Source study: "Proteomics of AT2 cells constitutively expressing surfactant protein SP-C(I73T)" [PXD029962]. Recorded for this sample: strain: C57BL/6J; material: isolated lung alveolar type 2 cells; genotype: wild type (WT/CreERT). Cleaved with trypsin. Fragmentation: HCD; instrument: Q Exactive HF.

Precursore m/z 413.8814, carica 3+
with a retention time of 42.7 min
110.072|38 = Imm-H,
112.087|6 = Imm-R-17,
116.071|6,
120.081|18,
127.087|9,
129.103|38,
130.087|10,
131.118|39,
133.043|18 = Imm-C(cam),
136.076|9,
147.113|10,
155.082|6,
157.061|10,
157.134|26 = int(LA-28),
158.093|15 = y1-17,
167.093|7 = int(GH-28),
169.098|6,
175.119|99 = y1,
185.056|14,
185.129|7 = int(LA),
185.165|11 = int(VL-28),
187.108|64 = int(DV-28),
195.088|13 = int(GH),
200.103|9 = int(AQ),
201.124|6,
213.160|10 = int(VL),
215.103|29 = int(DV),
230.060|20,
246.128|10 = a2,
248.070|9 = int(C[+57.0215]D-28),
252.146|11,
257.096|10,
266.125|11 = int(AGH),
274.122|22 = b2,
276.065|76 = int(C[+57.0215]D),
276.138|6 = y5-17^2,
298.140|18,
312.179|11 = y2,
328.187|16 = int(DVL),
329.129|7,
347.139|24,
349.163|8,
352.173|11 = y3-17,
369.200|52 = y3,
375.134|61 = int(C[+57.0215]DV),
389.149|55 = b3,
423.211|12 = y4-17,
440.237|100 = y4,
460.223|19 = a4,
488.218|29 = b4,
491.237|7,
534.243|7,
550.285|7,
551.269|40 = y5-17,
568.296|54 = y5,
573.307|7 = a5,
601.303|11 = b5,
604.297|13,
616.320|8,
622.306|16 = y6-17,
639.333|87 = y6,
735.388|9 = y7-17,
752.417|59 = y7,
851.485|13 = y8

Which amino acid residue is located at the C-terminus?
Arginine, written R.

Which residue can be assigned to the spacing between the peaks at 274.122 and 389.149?
Measured gap 115.027 versus residue mass 115.027: a match to aspartate (D).

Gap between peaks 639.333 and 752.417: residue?
Gap: 113.084 | Match: leucine or isoleucine (L/I) | Residue mass: 113.084

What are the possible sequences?
LC[+57.0215]DVLAQAGHR [near certain]

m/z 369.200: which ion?
Ion: y3. m/z: 369.200. Corresponds to the last 3 residues (GHR), charge 1+.

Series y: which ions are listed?
y1, y2, y3, y4, y5, y6, y7 and y8.

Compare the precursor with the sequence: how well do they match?
Calc. m/z 413.8803, error +2.7 ppm.

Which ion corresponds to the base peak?
The peak at m/z 440.237 is y4: the last 4 residues (AGHR), charge 1+.